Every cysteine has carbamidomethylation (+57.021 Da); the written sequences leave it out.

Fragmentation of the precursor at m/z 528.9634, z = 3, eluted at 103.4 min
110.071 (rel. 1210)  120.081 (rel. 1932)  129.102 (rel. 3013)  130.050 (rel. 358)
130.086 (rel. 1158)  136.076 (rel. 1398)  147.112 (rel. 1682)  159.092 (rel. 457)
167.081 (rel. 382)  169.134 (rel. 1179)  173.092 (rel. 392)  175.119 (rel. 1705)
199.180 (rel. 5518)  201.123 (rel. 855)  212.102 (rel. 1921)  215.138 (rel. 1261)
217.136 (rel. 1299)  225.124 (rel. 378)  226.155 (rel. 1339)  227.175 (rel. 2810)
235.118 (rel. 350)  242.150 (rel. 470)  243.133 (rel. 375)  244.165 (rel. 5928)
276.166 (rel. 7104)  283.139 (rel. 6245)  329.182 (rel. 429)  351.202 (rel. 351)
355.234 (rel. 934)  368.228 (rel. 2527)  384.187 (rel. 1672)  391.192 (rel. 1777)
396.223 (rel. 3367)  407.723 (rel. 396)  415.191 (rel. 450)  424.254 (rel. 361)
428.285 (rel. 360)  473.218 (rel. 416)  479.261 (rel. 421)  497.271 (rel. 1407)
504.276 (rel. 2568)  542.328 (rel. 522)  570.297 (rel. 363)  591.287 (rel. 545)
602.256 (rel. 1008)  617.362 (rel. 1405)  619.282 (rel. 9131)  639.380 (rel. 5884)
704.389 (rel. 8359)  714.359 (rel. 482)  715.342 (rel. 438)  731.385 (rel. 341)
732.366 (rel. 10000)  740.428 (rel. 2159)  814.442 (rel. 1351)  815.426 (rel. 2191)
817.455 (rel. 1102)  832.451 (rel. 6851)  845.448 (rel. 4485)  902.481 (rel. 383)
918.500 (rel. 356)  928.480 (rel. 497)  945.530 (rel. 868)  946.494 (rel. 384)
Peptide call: (+42.01)-QRYEILTPNAIPK
Confidence: 80%
Observed mass: 1583.868 Da
What each peak is:
129.102,y1-H2O
130.086,y1-NH3
136.076,immonium Y
147.112,y1
226.155,y2-H2O
244.165,y2
283.139,int. PNA
384.187,int. TPNA
396.223,int. PNAI
428.285,y4
473.218,b3-NH3
542.328,y5
570.297,b9-H2O 2+
591.287,a4
602.256,b4-NH3
619.282,b4
639.380,y6
714.359,b5-H2O
715.342,b5-NH3
732.366,b5
740.428,y7
817.455,a6
845.448,b6
918.500,a7
928.480,b7-H2O
946.494,b7

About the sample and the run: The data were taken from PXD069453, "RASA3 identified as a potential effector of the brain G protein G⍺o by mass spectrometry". The sample was sourced from Mus musculus. Experimental condition: material: whole brain lysate immunoprecipitate; treatment: control IgG IP; extract: gel plug in-gel tryptic digest. The digest was prepared with trypsin. Instrument used: Q Exactive Plus. Fragmentation used: HCD.